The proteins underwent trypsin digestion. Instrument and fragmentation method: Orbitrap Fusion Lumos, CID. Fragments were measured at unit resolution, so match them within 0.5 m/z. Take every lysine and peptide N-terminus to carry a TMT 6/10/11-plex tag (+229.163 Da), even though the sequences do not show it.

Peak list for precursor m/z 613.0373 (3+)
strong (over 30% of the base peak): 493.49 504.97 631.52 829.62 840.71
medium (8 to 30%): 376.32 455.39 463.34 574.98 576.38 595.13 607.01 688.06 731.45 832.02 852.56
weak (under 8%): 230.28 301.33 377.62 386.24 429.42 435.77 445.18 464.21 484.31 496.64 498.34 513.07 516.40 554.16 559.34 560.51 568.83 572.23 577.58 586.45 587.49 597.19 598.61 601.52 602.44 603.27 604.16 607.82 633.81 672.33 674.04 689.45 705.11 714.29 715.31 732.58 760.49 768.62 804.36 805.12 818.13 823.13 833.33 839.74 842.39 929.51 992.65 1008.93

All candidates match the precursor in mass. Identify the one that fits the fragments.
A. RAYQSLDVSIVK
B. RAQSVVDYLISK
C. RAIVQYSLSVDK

Option: B; peptide: RAQSVVDYLISK. Compare the matched b and y ions: 4 for A, 14 for B and 4 for C.

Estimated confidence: 0.99
Peaks accounted for:
376.32 y1
386.24 b1
429.42 a2
435.77 b6++
463.34 y2
464.21 y2 isotope
493.49 b7++
559.34 y3-NH3
574.98 b8++
576.38 y3
607.01 p-H2O+++
631.52 b9++
672.33 b4
688.06 b10++
689.45 y4
731.45 b11++
852.56 y5